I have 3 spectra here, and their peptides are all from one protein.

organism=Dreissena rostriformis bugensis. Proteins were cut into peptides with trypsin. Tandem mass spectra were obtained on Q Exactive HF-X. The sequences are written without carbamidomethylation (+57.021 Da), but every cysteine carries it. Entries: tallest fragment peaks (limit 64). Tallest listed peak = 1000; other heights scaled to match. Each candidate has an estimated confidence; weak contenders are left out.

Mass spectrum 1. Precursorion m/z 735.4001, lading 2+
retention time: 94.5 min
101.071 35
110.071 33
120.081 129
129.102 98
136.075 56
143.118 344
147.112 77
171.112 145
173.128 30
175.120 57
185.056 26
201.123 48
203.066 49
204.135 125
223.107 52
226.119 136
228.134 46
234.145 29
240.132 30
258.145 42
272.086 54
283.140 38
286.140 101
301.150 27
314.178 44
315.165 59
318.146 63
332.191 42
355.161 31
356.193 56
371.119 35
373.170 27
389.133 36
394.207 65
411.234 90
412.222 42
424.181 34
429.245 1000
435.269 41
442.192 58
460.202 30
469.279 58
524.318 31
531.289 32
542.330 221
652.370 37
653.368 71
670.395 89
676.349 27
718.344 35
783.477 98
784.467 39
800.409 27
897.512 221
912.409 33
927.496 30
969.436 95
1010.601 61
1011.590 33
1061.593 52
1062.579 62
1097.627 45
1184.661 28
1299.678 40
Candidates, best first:
1) GIDSSINLQLPQGK (prob. 0.99)
Fragment annotation: y1+ (147.112) | y2+ (204.135) | y3+ (332.191) | y4+ (429.245) | y5+ (542.330) | y6+ (670.395) | y7+ (783.477) | y8+ (897.512) | y9+ (1010.601) | y10+ (1097.627) | y11+ (1184.661) | y12+ (1299.678) | b2+ (171.112) | b3+ (286.140) | b4+ (373.170) | b5+ (460.202) | b8+ (800.409) | y1-H2O+ (129.102) | y3-NH3+ (315.165) | y4-H2O+ (411.234) | y4-NH3+ (412.222) | y6-NH3+ (653.368) | b4-H2O+ (355.161) | b5-H2O+ (442.192) | a2+ (143.118) | a3+ (258.145) | SI-CO internal (173.128) | DS-H2O internal (185.056) | SI internal (201.123) | DS internal (203.066) | PQ internal (226.119) | IN internal (228.134) | PQG internal (283.140) | NLQ internal (356.193) | INLQ internal (469.279) | immonium Q (101.071)

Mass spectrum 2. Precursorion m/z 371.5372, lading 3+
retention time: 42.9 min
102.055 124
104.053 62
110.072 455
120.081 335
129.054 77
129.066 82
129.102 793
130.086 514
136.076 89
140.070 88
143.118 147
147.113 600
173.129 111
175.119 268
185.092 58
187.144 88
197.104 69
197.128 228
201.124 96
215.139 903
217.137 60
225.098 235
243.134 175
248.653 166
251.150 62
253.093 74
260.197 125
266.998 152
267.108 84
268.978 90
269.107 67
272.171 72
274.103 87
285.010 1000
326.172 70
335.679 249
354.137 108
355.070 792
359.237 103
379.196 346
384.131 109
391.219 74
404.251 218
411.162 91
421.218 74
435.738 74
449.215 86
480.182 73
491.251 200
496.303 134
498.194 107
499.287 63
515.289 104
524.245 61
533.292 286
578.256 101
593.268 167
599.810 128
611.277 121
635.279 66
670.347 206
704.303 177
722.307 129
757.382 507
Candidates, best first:
1) IEISHEGSLK (prob. 0.99)
Fragment annotation: y1+ (147.113) | y2+ (260.197) | y4+ (404.251) | y5+ (533.292) | y6+ (670.347) | y6++ (335.679) | y7+ (757.382) | y7++ (379.196) | y8++ (435.738) | b2+ (243.134) | y1-H2O+ (129.102) | y1-NH3+ (130.086) | y9-H2O++ (491.251) | a2+ (215.139) | EGS internal (274.103) | SHEG internal (411.162) | immonium E (102.055) | immonium H (110.072)

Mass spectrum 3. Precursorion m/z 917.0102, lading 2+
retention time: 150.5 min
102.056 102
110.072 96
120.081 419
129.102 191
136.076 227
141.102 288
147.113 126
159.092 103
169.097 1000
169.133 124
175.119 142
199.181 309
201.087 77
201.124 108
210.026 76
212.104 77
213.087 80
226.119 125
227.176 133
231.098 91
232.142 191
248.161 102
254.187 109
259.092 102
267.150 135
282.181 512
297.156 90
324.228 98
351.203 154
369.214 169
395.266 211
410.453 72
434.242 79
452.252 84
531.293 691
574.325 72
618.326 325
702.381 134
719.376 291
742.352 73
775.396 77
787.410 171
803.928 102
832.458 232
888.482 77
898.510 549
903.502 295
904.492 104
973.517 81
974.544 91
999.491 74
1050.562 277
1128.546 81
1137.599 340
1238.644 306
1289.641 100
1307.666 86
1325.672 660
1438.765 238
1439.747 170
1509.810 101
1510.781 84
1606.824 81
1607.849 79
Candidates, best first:
1) LLPAISTSFALTSPWTK (prob. 0.99)
Fragment annotation: y1+ (147.113) | y2+ (248.161) | y3+ (434.242) | y4+ (531.293) | y5+ (618.326) | y6+ (719.376) | y7+ (832.458) | y8+ (903.502) | y8++ (452.252) | y9+ (1050.562) | y10+ (1137.599) | y11+ (1238.644) | y12+ (1325.672) | y13+ (1438.765) | y14+ (1509.810) | y15++ (803.928) | b2+ (227.176) | b3+ (324.228) | b4+ (395.266) | y1-H2O+ (129.102) | y12-H2O+ (1307.666) | a2+ (199.181) | PA-CO internal (141.102) | PA internal (169.097) | IS internal (201.124) | LPA internal (282.181) | PAIS internal (369.214) | immonium F (120.081) | immonium W (159.092)

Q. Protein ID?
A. VWFD domain-containing protein (DPMN_085264, A0A9D3YFR2, Dreissena polymorpha).